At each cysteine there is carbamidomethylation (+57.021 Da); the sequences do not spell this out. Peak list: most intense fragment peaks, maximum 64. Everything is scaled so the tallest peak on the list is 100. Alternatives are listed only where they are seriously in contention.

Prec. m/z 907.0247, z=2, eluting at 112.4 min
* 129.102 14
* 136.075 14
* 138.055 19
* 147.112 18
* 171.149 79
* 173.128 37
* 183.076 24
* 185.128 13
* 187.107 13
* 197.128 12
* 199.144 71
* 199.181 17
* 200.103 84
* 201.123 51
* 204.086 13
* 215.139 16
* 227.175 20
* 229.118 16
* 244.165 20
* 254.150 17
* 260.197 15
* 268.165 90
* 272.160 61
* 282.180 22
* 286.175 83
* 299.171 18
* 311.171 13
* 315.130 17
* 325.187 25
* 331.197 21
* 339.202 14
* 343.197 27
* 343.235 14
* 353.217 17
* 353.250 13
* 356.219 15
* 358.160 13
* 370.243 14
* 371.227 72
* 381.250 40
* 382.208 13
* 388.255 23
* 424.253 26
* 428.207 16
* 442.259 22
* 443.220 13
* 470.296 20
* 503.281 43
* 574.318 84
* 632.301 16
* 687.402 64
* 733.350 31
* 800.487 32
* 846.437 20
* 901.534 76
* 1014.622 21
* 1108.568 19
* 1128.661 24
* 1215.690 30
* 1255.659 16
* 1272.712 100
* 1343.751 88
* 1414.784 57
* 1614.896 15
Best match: VVSLAAGSNITLLADQIK, probability 99%
Modified residues: none; Calculated mass: 1812.0357 Da; Error: -0.5 ppm; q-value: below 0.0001; Observed mass: 1812.035 Da; Residues whose order the peaks leave open: none
Annotated peaks: y1-H2O (129.102), y1 (147.112), a2 (171.149), internal SL-CO (173.128), internal LA (185.128), internal VS (187.107), internal IT-H2O (197.128), b2 (199.144), internal LL-CO (199.181), internal SL (201.123), internal IT (215.139), internal LL (227.175), internal SLA-H2O (254.150), y2 (260.197), b3-H2O (268.165), internal SLA (272.160), b3 (286.175), internal ADQ (315.130), internal SLAA (343.197), y3-H2O (370.243), y3-NH3 (371.227), b4-H2O (381.250), y3 (388.255), b5 (470.296), y4 (503.281), y5 (574.318), y6 (687.402), y7 (800.487), y8 (901.534), y9 (1014.622), y10 (1128.661), y11 (1215.690), y12 (1272.712), y13 (1343.751), y14 (1414.784), y16 (1614.896)
Likely interfering peptide: AQVEEFYVITWDSPK [z=2] - b2 (200.103), y2 (244.165), b3 (299.171), y3 (331.197), y5 (632.301), y6 (733.350), y7 (846.437), y9 (1108.568)

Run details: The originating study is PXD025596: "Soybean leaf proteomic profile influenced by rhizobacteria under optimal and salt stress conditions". Sampled organism(s): Glycine max. The sample: material: leaf; setting: growth chamber, vermiculite; time: 28 days after planting. The proteins underwent trypsin digestion. Instrument = Q Exactive HF.